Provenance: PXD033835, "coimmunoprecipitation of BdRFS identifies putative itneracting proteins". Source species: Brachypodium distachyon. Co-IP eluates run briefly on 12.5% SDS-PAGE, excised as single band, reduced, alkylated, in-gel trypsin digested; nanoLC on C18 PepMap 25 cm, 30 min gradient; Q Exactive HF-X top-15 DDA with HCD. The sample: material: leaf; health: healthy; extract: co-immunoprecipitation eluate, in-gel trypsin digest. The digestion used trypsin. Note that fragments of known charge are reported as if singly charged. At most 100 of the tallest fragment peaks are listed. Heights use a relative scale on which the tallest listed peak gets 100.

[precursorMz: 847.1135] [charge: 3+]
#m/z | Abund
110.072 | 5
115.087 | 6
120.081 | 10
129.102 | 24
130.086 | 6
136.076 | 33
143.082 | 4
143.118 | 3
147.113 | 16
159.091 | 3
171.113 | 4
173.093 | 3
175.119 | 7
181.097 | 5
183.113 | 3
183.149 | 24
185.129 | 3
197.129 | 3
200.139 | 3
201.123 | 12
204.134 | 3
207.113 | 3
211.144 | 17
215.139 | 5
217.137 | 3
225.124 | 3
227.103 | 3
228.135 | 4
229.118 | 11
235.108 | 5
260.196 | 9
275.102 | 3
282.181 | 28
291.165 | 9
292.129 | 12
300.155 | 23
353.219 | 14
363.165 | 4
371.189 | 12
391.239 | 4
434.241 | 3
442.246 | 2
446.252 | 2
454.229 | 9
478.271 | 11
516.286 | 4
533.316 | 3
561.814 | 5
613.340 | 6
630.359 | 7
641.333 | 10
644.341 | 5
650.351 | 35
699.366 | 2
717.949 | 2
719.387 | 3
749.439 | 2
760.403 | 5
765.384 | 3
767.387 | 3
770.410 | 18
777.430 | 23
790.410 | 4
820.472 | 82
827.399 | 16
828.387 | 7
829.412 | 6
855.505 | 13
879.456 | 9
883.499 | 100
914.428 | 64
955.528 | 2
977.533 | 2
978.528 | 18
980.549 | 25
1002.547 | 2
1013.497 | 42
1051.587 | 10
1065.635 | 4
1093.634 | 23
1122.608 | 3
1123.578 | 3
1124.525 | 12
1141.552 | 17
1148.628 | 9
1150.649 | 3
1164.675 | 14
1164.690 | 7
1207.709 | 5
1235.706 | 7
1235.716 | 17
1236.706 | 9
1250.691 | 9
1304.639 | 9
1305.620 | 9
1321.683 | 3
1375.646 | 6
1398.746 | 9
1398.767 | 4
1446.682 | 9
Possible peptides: {"LLRDNSALPIAAYQVSGEYSMIK": 0.99}
PTMs: none
Formula: C113H183N29O35S
Monoisotopic mass: 2538.3152 Da
Explained intensity: 59%
Bond coverage: 16 of 22
Interpreted peaks:
  115.087 int. AA-28
  129.102 y1-18
  130.086 y1-17
  136.076 imm Y
  143.082 int. AA
  147.113 y1
  183.149 int. LP-28
  185.129 int. AL
  200.139 int. QV-28
  207.113 int. AY-28
  211.144 int. LP
  228.135 int. QV
  235.108 int. AY
  260.196 y2
  282.181 int. ALP
  292.129 int. YQ
  353.219 int. PIAA
  363.165 int. AYQ
  391.239 y3
  442.246 b8^2+
  478.271 y4
  641.333 y5
  644.341 int. PIAAYQ
  699.366 b6
  770.410 b7
  827.399 y7
  855.505 a8
  883.499 b8
  914.428 y8
  980.549 b9
  1013.497 y9
  1065.635 a10
  1093.634 b10
  1124.525 y10-17
  1141.552 y10
  1164.675 b11
  1207.709 a12
  1235.706 b12
  1236.706 b12 isotope
  1304.639 y11
  1375.646 y12
  1398.767 b13
  1446.682 y13